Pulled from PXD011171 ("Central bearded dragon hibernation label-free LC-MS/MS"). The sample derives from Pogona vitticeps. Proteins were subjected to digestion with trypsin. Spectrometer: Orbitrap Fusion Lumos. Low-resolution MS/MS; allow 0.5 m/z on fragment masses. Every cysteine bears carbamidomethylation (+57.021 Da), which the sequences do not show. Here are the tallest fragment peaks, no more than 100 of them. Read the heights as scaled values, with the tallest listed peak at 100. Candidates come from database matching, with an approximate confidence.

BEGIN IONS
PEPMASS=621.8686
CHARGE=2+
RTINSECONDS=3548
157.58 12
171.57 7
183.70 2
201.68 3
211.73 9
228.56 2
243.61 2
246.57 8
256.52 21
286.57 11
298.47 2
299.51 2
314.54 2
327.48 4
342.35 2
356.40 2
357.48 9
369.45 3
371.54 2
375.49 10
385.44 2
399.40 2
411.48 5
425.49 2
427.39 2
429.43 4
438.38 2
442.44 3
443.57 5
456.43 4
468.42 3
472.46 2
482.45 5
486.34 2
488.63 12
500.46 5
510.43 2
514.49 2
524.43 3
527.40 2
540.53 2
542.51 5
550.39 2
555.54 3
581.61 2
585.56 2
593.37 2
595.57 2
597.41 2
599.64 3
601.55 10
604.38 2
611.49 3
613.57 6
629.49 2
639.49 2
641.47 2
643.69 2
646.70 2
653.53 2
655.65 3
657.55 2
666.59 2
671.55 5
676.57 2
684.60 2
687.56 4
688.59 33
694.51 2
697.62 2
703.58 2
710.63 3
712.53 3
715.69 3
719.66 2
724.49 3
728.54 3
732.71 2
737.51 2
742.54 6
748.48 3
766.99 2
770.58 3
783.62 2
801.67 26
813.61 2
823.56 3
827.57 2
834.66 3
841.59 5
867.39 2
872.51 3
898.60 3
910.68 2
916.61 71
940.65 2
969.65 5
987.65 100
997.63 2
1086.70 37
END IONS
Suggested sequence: GVVADLSLIEVK (firm)
Mods: none; Elemental formula: C56H99N13O18; Theoretical neutral mass: 1241.7231 Da; Backbone bonds with an ion: 9 of 11; Protein match: Microtubule-associated protein (MAP2, A0A6J0SJ26); Organism: Pogona vitticeps; Neutral mass: 1241.723 Da; Stretches of unproven order: G1-V2, V11-K12
Fragment assignments:
ion	m/z
y9	987.65
y8	916.61
y10	1086.70
y6	688.59
y7	801.67
b3	256.52
y4	488.63
b2	157.58
y5	601.55
y3	375.49
y3-H2O	357.48
y6-NH3	671.55
b4	327.48
y8-H2O	898.60
b6	555.54
b5	442.44
b10	997.63
a4	299.51
b8-H2O	737.51